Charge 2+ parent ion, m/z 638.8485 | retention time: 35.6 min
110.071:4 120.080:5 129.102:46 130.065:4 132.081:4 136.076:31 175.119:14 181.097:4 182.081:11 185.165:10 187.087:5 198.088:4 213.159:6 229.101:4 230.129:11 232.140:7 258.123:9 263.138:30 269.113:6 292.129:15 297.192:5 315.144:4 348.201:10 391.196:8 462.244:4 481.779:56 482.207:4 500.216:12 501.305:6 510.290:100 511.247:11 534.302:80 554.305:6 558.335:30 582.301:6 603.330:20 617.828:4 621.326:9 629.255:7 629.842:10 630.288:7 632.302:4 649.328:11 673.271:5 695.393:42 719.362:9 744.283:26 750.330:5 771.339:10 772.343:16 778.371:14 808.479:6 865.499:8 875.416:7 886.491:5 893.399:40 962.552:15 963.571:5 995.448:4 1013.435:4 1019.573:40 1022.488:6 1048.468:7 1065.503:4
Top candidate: AWGPGLHGGIVGR
Conf.: 0.99
Elemental formula: C58H89N19O14 | Monoisotopic mass: 1275.6836 Da | Mass error: -0.9 ppm | Explained intensity: 46% | Bond coverage: 9 of 12 | Protein: Filamin-B (FLNB, O75369) | Residues: 554-566
Explained peaks: 175.119 [y1] | 232.140 [y2] | 558.335 [y6] | 695.393 [y7] | 348.201 [y7++] | 808.479 [y8] | 865.499 [y9] | 962.552 [y10] | 481.779 [y10++] | 1019.573 [y11] | 510.290 [y11++] | 603.330 [y12++] | 258.123 [b2] | 315.144 [b3] | 582.301 [b6] | 719.362 [b7] | 230.129 [a2] | 554.305 [a6] | 629.842 [precursor-H2O++] | 185.165 [int. IV-CO] | 213.159 [int. IV] | 462.244 [int. PGLHG] | 110.071 [immonium H]

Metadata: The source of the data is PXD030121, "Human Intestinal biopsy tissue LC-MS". The sample analysed here came from Homo sapiens. Proteins were digested with trypsin. Run on Orbitrap Exploris 480, fragmented with HCD.